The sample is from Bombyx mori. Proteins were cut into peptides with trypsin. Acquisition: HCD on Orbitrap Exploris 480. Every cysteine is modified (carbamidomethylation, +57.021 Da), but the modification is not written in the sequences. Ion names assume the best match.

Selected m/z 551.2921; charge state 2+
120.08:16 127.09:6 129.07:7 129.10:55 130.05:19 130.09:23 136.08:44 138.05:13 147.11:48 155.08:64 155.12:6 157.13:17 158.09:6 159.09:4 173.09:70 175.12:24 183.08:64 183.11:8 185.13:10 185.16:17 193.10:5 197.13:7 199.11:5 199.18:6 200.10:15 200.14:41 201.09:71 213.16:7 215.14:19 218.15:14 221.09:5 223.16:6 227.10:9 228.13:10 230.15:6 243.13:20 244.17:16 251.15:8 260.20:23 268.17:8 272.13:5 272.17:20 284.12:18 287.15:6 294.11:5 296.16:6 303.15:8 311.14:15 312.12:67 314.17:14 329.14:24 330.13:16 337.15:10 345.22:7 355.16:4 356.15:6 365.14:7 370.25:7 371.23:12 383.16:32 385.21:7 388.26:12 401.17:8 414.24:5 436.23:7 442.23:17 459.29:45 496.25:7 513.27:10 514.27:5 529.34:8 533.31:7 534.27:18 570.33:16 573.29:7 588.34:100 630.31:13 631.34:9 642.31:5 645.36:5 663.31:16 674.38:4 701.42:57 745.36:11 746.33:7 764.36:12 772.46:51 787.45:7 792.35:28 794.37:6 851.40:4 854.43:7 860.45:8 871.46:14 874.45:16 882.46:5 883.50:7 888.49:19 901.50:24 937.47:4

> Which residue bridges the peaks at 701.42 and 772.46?
It works out to 71.04, which fits alanine (A) (residue mass 71.04).

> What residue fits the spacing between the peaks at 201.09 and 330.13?
Measured gap 129.04 versus residue mass 129.04: a match to glutamate (E).

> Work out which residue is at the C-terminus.
Lysine, i.e. K.

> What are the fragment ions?
y1: 147.11
y2: 260.20
y3: 388.26
y4: 459.29
y5: 588.34
y6: 701.42
y7: 772.46
y8: 901.50
b2: 201.09
b3: 330.13
b4: 401.17
y1-H2O: 129.10
y1-NH3: 130.09
y3-H2O: 370.25
y3-NH3: 371.23
y5-H2O: 570.33
b2-H2O: 183.08
b3-H2O: 312.12
b4-H2O: 383.16
b5-H2O: 496.25
b9-H2O: 937.47
a2: 173.09
internal AI-CO: 157.13
internal AI: 185.13
internal AQ: 200.10
internal IE-CO: 215.14
internal IE: 243.13
internal EAI-H2O: 296.16
internal EAQ-H2O: 311.14
internal EAI: 314.17
internal EAQ: 329.14
internal AEAI: 385.21
internal IEAQ: 442.23

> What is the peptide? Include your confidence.
EAEAIEAQIK (99%)
Probable co-eluting peptide: YRVDEELDGPEEAK, charge 3, m/z 550.59; its peaks: y2 218.15, y5 573.29, y6 630.31, b5 663.31, b6 792.35